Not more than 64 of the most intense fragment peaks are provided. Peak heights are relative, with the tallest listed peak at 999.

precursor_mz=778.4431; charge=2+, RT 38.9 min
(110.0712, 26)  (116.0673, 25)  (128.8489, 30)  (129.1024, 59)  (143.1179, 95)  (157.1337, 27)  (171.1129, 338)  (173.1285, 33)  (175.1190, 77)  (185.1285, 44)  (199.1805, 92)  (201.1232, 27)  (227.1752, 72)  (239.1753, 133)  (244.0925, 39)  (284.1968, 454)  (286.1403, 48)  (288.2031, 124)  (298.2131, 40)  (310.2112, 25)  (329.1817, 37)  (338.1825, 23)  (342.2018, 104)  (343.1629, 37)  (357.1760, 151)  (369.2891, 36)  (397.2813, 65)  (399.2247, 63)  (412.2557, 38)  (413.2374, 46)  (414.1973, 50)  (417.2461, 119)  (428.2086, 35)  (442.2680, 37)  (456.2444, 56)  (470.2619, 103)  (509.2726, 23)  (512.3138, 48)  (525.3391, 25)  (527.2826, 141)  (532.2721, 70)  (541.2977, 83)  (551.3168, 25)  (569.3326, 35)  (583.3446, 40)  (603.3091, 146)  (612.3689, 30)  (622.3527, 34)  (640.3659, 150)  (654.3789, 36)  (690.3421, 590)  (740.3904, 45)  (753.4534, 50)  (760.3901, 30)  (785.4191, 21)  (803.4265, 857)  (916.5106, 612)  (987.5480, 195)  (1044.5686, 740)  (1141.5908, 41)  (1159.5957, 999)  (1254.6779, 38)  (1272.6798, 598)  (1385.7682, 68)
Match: VAILDGAILSADEIR - 0.99
Modified residues: none
Chemical formula: C68H118N18O23
Monoisotopic mass: 1554.8617 Da
Intensity explained: 86%
Bonds covered: 13 of 14
Source protein: Large ribosomal subunit protein uL10 (rplJ, B2UQY4)
Taxon: Akkermansia muciniphila
Order not shown by the fragments: V1-A2
Ion assignments:
143.1179,a2
157.1337,internal AI-CO
171.1129,b2
173.1285,internal LS-CO
175.1190,y1
185.1285,internal AI
199.1805,internal IL-CO
201.1232,internal LS
227.1752,internal IL
244.0925,internal DGA
284.1968,b3
286.1403,internal LDG
288.2031,y2
298.2131,internal AIL
342.2018,internal ILD
357.1760,internal LDGA
369.2891,a4
397.2813,b4
399.2247,internal ILDG
413.2374,internal AILD
417.2461,y3
532.2721,y4
551.3168,b6-H2O
569.3326,b6
603.3091,y5
612.3689,a7
622.3527,b7-H2O
640.3659,b7
690.3421,y6
753.4534,b8
785.4191,y7-H2O
803.4265,y7
916.5106,y8
987.5480,y9
1044.5686,y10
1141.5908,y11-H2O
1159.5957,y11
1254.6779,y12-H2O
1272.6798,y12
1385.7682,y13

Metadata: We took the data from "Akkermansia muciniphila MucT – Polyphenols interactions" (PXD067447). The sample comes from Akkermansia muciniphila ATCC BAA-835. Conditions of this sample: strain: MucT (ATCC BAA-835); material: cells; medium: basal medium; treatment: vehicle control; time: 21 h. Cleaved with trypsin. The spectra come from Orbitrap Exploris 480, and fragmentation was by HCD.